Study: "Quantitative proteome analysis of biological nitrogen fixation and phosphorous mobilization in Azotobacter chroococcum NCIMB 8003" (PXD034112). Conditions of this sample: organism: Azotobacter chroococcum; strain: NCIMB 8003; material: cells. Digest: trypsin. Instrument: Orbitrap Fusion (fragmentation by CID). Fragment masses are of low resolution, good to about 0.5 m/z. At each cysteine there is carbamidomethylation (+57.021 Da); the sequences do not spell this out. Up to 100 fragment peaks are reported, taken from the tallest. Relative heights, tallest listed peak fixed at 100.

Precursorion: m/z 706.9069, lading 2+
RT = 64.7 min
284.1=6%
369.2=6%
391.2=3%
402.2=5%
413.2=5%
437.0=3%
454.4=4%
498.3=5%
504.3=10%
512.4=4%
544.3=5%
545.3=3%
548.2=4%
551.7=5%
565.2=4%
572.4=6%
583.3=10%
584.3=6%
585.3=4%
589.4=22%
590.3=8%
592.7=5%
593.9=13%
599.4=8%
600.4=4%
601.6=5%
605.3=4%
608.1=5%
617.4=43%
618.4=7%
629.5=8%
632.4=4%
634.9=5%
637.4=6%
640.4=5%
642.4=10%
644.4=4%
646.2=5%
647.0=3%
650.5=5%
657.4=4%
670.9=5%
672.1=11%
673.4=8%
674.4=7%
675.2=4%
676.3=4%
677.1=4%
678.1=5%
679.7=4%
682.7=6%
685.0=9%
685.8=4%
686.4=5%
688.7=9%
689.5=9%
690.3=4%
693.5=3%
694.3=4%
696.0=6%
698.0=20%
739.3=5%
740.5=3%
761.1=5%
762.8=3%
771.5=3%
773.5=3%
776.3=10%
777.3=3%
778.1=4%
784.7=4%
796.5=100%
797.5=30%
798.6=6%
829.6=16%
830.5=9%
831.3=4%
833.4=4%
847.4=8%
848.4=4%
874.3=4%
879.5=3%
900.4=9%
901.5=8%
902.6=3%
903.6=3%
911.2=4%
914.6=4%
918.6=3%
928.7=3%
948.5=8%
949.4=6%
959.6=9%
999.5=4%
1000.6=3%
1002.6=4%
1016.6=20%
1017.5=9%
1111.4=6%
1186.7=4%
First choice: LLGLGYPGGPEIAR
Est. probability: 95%
Runners-up: LIGLGYPGGPEIAR (confidence 5%)
The sequence fits with Ile and with Leu.
Mods: none | Molecular formula: C65H105N17O18 | Explained intensity: 42% | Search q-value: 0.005 | Order not shown by the fragments: P7-G8, G9-R14
Fragment annotation under the best match: 642.4 -> y6; 796.5 -> y8; 959.6 -> y9; 1016.6 -> y10; 1186.7 -> y12; 593.9 -> y12++; 284.1 -> b3; 454.4 -> b5; 617.4 -> b6; 771.5 -> b8; 999.5 -> y10-NH3; 599.4 -> b6-H2O; 589.4 -> a6; 698.0 -> p-H2O++; 600.4 -> b6-H2O 13C; 618.4 -> b6 13C; 797.5 -> y8 13C; 1017.5 -> y10 13C